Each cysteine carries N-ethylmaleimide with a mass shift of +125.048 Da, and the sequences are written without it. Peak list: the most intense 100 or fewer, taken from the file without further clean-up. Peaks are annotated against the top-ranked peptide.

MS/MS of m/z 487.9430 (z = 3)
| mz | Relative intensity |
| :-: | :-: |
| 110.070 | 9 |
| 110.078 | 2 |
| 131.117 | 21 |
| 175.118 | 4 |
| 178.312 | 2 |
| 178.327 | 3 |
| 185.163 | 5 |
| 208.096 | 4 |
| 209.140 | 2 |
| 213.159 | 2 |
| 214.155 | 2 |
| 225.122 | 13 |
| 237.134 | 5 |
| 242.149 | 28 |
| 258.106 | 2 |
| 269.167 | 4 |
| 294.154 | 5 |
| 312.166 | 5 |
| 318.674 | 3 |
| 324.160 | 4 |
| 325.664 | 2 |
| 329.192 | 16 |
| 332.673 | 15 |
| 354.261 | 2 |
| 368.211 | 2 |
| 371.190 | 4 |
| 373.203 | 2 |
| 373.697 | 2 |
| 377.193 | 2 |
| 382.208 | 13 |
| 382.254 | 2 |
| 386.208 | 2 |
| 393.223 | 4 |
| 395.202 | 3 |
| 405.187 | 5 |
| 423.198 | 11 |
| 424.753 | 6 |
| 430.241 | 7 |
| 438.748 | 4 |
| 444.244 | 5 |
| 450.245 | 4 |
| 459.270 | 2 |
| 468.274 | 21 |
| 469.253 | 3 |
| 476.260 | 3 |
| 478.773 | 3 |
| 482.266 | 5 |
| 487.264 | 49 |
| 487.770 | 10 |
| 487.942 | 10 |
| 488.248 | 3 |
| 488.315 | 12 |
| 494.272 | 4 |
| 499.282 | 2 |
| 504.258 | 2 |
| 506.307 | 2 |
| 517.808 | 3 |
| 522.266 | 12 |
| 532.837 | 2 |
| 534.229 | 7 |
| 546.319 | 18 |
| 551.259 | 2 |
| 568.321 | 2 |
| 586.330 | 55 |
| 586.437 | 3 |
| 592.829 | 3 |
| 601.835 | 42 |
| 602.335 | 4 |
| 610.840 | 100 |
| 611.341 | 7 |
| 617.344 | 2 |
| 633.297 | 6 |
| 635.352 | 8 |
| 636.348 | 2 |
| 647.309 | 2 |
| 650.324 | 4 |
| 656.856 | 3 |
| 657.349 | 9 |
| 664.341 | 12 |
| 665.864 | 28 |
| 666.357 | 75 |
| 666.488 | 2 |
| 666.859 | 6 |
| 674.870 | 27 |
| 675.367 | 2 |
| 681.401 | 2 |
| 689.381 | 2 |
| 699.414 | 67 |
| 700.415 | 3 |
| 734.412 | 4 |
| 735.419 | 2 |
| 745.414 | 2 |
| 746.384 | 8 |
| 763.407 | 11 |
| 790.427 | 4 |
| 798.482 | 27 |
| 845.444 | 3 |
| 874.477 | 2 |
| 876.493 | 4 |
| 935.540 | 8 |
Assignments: [(175.118, "y1 +R"), (329.192, "y3 +PG"), (430.241, "y4 +T"), (586.330, "y6 +VG"), (699.414, "y7 +I"), (798.482, "y8 +V"), (935.540, "y9 +H"), (468.274, "y9 2+"), (517.808, "y10 2+ +V"), (546.319, "y11 2+ +G"), (610.840, "y12 2+ +E"), (674.870, "y13 2+ +Q"), (450.245, "y13 3+"), (242.149, "b2 +LQ"), (371.190, "b3 +E"), (664.341, "b6 +GVH"), (332.673, "b6 2+"), (763.407, "b7 +V"), (382.208, "b7 2+"), (876.493, "b8 +I"), (438.748, "b8 2+"), (312.166, "y3-NH3"), (469.253, "y5-H2O"), (568.321, "y6-H2O"), (681.401, "y7-H2O"), (459.270, "y9-H2O 2+"), (601.835, "y12-H2O 2+"), (665.864, "y13-H2O 2+"), (666.357, "y13-NH3 2+"), (225.122, "b2-NH3"), (647.309, "b6-NH3"), (324.160, "b6-NH3 2+"), (746.384, "b7-NH3"), (373.203, "b7-H2O 2+"), (373.697, "b7-NH3 2+"), (635.352, "b13-H2O 2+"), (214.155, "a2"), (636.348, "a6"), (735.419, "a7"), (482.266, "prec-NH3 3+"), (487.942, "prec 3+"), (185.163, "internal VI-CO"), (209.140, "internal VH-CO"), (213.159, "internal VI"), (237.134, "internal VH"), (258.106, "internal QE"), (294.154, "internal GVH"), (393.223, "internal GVHV"), (423.198, "internal EGVH"), (110.070, "immonium H"), (602.335, "y12-H2O 2+ isotope"), (611.341, "y12 2+ isotope"), (666.859, "y13-NH3 2+ isotope"), (675.367, "y13 2+ isotope"), (700.415, "y7 isotope")]
Putative peptide: LQEGVHVIVGTPGR (prob. 95%)
Modifications: none
Formula: C64H108N20O19
Error: -1.9 ppm
Intensity explained: 76%
Cleavages seen: 11 of 13
Order taken from the database: V9-G10, P12-G13

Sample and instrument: Organisms in this study: Yarrowia lipolytica and Rhodotorula toruloides. The sample: strain: IFO0880; material: cells; method: label-free data-dependent acquisition, Orbitrap Fusion Lumos. The peptides come from proteins digested with trypsin. Spectra were acquired by HCD fragmentation.